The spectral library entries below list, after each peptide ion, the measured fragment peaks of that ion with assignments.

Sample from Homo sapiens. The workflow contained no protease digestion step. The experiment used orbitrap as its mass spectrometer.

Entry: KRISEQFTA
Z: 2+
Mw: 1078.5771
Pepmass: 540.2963
Product m/z|RelativeIntensity|ion
84.045|751|immonium E-H2O
84.082|646|immonium K-NH3
86.097|754|immonium L/I
90.056|204|y1
100.076|200|
102.056|573|immonium E
120.081|4656|immonium F
127.087|197|
129.103|515|
136.076|740|
145.098|565|
155.082|253|
173.092|1135|y2-H2O
182.082|454|
191.103|4702|y2
201.123|1070|internal IS
221.129|751|internal FT-CO
249.124|1392|internal FT
268.177|295|b2-NH3
285.203|322|b2
320.161|427|y3-H2O
338.171|444|y3
349.203|196|
422.240|693|
436.244|651|b7-H2O(2+)
461.219|465|
472.769|208|
563.211|185|
586.368|249|a5
596.353|237|b5-H2O
614.363|1521|b5
631.389|1139|
665.259|193|
707.383|498|
714.427|779|a6
715.417|506|
725.395|1860|b6-NH3
732.437|732|
742.422|7930|b6
761.429|273|
778.346|192|
778.458|960|
798.448|701|
825.457|405|
826.458|809|
843.471|1594|
844.471|3516|
854.452|1028|
861.495|10000|a7
872.462|2434|b7-NH3
889.490|8521|b7
907.390|379|
916.346|454|
927.510|852|
945.516|2018|
955.497|905|
962.543|1576|a8
972.527|2942|b8-H2O
990.536|2776|b8
1008.548|289|
1044.551|931|
1061.573|4011|
1079.586|7222|precursor
1127.421|379|
Probability correct: 99%

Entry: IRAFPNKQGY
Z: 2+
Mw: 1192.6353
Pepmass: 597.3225
Product m/z|RelativeIntensity|ion
84.045|734|immonium Q-NH3
84.081|2755|immonium K-NH3
84.655|526|
86.097|3891|immonium L/I
101.072|2213|immonium Q
109.551|493|
110.072|2152|
110.700|486|
111.867|525|
119.673|503|
120.081|855|immonium F
123.113|451|
129.102|3083|
136.076|3645|immonium Y
159.328|581|
164.034|514|
174.370|708|
182.081|2652|y1
190.334|648|
195.113|809|
208.908|4103|
225.184|564|
231.136|695|
236.303|636|
245.657|629|
253.165|789|b2-NH3
287.150|1218|
296.837|619|
340.197|804|internal PNK
343.047|950|
349.151|1307|y3-H2O
375.095|686|
406.241|762|
415.209|815|
418.156|874|
422.761|2466|
451.273|744|
479.280|553|
488.299|5831|b4
498.277|1035|b9-NH3(2+)
528.092|836|
533.268|1039|
534.303|1342|
540.269|796|
549.276|988|
562.755|852|
571.215|941|
571.603|969|
616.073|814|
627.839|815|
632.320|865|
662.483|848|
699.393|4089|b6
716.419|2905|
762.097|979|
827.488|10000|b7
937.539|8562|b8-H2O
944.749|1012|
955.547|6367|b8
963.446|976|
1041.581|1266|
1176.610|5920|
Probability correct: 98%